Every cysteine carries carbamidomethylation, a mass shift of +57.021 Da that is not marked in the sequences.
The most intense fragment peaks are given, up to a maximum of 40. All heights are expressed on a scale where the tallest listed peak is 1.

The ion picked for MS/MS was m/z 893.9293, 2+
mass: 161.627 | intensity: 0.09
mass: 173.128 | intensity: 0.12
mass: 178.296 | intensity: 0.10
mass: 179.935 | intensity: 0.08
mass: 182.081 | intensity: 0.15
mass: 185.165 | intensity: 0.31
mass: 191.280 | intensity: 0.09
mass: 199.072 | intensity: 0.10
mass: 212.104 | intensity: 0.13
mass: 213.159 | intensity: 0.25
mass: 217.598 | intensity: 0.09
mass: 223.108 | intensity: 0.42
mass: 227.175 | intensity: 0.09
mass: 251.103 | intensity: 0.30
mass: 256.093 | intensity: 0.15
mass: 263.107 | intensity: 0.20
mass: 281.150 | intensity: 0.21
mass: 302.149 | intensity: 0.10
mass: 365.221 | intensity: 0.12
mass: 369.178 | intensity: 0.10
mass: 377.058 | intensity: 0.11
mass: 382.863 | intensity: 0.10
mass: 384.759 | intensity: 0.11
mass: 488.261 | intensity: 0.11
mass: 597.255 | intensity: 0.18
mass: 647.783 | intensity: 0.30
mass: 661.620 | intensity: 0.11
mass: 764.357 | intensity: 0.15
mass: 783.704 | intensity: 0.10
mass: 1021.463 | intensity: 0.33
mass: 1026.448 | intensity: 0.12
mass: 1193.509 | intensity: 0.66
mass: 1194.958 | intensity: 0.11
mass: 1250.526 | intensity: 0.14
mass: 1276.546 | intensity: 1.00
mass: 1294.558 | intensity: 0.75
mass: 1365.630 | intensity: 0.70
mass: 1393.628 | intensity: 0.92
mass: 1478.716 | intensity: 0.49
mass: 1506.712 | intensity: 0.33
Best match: SYEDRIQEGDTVIVY [99%]
Modified residues: none
Formula: C78H119N19O29
Share of listed intensity explained: 74%
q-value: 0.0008
Neutral mass: 1785.844 Da
Specificity: one end was not made by the enzyme
Peaks accounted for:
1276.546: b11-H2O
1393.628: b12
1294.558: b11
1365.630: a12
1193.509: b10
1478.716: a13
223.108: a2
1021.463: b8
1506.712: b13
185.165: int. VI-CO
647.783: b11++
251.103: b2
213.159: int. VI
281.150: y2
597.255: b10++
764.357: b6
182.081: y1

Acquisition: Sample organism: Caenorhabditis elegans. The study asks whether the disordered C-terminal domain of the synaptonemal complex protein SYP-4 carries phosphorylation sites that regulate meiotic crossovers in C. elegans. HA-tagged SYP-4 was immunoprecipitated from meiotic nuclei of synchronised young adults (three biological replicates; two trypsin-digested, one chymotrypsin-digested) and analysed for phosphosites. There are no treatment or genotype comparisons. The sample: strain: syp-4::ha(ie29); gfp::cosa-1(meIs8); genotype: HA-tagged SYP-4, GFP-tagged COSA-1; material: meiotic nuclei from germline; time: young adult (48 hours after L1); medium: peptone-enriched nematode growth medium with E. coli OP50; treatment: bait: anti-HA antibody (SYP-4::HA); extract: anti-HA immunoprecipitation, in-gel digestion. The protein sample was treated with chymotrypsin for digestion.